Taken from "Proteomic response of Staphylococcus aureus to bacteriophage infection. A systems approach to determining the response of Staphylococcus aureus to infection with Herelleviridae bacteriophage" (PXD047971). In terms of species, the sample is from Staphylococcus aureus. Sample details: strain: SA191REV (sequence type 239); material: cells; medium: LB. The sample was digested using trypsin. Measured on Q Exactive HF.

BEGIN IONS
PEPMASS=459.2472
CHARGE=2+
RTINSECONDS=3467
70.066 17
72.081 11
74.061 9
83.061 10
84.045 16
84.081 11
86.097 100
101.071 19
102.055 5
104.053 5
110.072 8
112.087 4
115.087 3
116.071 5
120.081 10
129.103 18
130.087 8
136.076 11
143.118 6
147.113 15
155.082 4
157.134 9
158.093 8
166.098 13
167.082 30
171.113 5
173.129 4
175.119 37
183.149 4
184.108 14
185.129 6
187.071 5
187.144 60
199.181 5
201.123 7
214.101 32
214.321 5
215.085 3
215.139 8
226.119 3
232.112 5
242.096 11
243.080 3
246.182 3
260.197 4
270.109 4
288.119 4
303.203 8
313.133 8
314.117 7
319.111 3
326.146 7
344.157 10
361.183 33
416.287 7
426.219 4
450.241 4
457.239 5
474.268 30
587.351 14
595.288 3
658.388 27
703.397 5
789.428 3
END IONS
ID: QMALIGER
P(correct): 0.99
Mods: none; Chemical formula: C38H68N12O12S; Calculated monoisotopic mass: 916.4800 Da; Precursor error: -0.2 ppm; Backbone bonds with an ion: 6 of 7; Neutral mass: 916.480 Da; Stretches of unproven order: G6-E7
Fragment assignments: y1 +R at 175.12 | y3 +GE at 361.18 | y4 +I at 474.27 | y5 +L at 587.35 | y6 +A at 658.39 | y7 +M at 789.43 | y1-NH3 at 158.09 | y3-NH3 at 344.16 | y4-NH3 at 457.24 | b2-H2O at 242.10 | b2-NH3 at 243.08 | b3-H2O at 313.13 | b3-NH3 at 314.12 | b4-H2O at 426.22 | a1 at 101.07 | a2 at 232.11 | precursor-H2O++ at 450.24 | int(IG-CO) at 143.12 | int(AL-CO) at 157.13 | int(IG) at 171.11 | int(AL) at 185.13 | int(GE) at 187.07 | imm(E-H2O) at 84.05 | imm(L/I) at 86.10 | imm(E) at 102.06 | imm(M) at 104.05 | imm(R-NH3) at 112.09